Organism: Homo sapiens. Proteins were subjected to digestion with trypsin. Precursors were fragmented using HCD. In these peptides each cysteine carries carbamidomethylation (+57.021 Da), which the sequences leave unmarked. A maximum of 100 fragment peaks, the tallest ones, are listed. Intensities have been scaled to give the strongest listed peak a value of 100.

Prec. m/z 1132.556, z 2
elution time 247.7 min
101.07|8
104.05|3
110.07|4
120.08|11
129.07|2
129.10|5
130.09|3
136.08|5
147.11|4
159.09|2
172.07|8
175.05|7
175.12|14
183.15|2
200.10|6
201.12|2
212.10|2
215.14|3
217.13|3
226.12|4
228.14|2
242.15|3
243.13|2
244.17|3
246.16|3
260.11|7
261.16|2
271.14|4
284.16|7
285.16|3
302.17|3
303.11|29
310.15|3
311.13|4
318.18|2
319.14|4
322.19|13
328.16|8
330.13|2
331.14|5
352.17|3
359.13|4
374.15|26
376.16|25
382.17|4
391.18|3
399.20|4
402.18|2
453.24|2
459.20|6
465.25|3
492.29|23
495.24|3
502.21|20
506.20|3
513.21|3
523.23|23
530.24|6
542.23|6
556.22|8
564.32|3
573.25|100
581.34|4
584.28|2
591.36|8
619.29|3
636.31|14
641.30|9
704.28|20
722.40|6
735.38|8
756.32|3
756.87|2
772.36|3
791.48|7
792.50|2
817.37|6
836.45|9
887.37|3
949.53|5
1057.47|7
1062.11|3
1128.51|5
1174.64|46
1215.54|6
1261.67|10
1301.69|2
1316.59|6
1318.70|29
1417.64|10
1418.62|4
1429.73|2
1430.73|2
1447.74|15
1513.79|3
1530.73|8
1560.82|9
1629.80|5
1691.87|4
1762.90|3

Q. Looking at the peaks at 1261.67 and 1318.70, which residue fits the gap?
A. Delta = 57.03; match: glycine (G) (residue mass 57.02).

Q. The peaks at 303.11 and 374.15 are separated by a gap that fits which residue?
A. Observed difference: 71.04. Matching residue: alanine (A). Residue mass: 71.04.

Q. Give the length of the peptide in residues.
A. 20 residues.

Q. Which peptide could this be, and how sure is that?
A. [Carbamyl]-MQAQAMLEGSPQLNMVGLFR (99%)

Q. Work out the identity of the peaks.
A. [(101.07, "immonium Q"), (104.05, "immonium M"), (120.08, "immonium F"), (175.05, "b1"), (175.12, "y1"), (200.10, "internal QA"), (215.14, "internal LE-CO"), (226.12, "internal PQ"), (228.14, "internal LN"), (242.15, "internal QL"), (243.13, "internal LE"), (261.16, "internal LF"), (271.14, "internal AQA"), (303.11, "b2"), (318.18, "internal GLF"), (322.19, "y2"), (328.16, "internal QAQ"), (331.14, "internal QAM"), (374.15, "b3"), (399.20, "internal QAQA"), (402.18, "internal AQAM"), (453.24, "internal PQLN"), (492.29, "y4"), (502.21, "b4"), (556.22, "b5-NH3"), (573.25, "b5"), (591.36, "y5"), (704.28, "b6"), (722.40, "y6"), (817.37, "b7"), (836.45, "y7"), (949.53, "y8"), (1174.64, "y10"), (1261.67, "y11"), (1318.70, "y12"), (1429.73, "y13-H2O"), (1430.73, "y13-H2O+i"), (1447.74, "y13"), (1560.82, "y14"), (1691.87, "y15"), (1762.90, "y16")]

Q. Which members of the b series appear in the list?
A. b1, b2, b3, b4, b5, b6 and b7.

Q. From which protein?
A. Mitochondrial adenyl nucleotide antiporter SLC25A24 (SLC25A24, Q6NUK1), residues 413 to 432.